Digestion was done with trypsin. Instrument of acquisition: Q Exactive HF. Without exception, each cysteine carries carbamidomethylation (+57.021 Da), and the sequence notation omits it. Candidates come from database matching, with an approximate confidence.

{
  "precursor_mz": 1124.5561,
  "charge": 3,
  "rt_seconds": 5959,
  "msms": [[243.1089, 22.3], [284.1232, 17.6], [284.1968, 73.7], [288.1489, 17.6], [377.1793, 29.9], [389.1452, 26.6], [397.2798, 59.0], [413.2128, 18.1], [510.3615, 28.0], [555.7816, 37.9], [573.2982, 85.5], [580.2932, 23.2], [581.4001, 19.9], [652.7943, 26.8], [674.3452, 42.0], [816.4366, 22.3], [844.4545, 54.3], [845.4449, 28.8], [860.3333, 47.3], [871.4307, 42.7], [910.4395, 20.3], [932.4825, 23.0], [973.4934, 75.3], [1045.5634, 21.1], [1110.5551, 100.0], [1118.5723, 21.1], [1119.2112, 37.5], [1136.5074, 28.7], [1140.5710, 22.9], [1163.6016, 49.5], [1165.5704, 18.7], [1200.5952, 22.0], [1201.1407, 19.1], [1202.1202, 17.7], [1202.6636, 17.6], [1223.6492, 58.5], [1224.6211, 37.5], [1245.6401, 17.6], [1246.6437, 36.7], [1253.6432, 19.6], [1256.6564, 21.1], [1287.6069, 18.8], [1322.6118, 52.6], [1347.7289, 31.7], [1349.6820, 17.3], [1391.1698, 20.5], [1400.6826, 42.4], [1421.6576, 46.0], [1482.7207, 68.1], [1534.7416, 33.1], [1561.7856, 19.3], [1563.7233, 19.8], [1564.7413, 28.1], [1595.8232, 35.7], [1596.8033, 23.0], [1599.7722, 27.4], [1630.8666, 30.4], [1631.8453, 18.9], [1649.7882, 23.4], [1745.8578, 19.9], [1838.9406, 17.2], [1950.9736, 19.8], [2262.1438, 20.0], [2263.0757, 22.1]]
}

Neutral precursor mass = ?
3370.646 Da; that is (m/z − 1.00728) times 3.

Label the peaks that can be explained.
377.1793 y3 | 573.2982 y5 | 674.3452 y6 | 844.4545 y7 | 973.4934 y8 | 1110.5551 y9 | 555.7816 y9^2 | 1223.6492 y10 | 1482.7207 y12 | 1595.8232 y13 | 1950.9736 y16 | 1118.5723 y19^2 | 1256.6564 y21^2 | 288.1489 b2 | 860.3333 b7 | 1136.5074 b9 | 1322.6118 b11 | 1421.6576 b12 | 1534.7416 b13 | 2262.1438 b19 | 1349.6820 b22^2 | 1599.7722 y27-NH3^2 | 652.7943 b11-H2O^2 | 1391.1698 b23-H2O^2 | 243.1089 NQ internal

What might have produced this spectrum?
RMPCAEDYLSVVLNQLCVLHEK[+42.0106]TPVSDR
P(correct): 90%

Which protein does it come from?
Albumin (ALB, P02768), residues 469 to 496.

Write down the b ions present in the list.
b2, b7, b9, b11, b12, b13, b19 and b22.